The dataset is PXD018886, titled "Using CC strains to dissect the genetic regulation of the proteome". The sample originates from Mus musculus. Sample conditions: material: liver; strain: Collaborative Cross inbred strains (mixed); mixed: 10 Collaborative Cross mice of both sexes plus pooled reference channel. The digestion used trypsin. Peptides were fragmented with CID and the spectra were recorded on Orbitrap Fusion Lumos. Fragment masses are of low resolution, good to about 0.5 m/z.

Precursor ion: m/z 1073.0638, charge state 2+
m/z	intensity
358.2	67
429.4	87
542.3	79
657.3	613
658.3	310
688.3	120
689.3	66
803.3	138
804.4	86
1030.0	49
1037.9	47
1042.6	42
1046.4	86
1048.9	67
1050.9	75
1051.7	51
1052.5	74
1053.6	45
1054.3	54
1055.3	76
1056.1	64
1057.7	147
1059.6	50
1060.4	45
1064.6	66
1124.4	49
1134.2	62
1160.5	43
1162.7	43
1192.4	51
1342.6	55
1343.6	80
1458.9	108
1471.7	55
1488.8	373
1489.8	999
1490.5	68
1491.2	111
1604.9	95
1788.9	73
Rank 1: [TMT6plex]-QAIDPSLSWDDITWLR 0.90
PTMs: a TMT 6/10/11-plex tag on the N-terminus; Chemical formula: C95[13C]4H150N23[15N]O29; Mass error: +1.2 ppm; Protein's organism: Mus musculus; Peptide ends: one end was not made by the enzyme; Order not shown by the fragments: P5-D10, I12-R16
Peak identities: 358.2 -> b1; 429.4 -> b2; 542.3 -> b3; 657.3 -> b4; 658.3 -> b4 13C; 688.3 -> y5; 689.3 -> y5 13C; 803.3 -> y6; 804.4 -> y6 13C; 1342.6 -> b10; 1471.7 -> y12-NH3; 1488.8 -> y12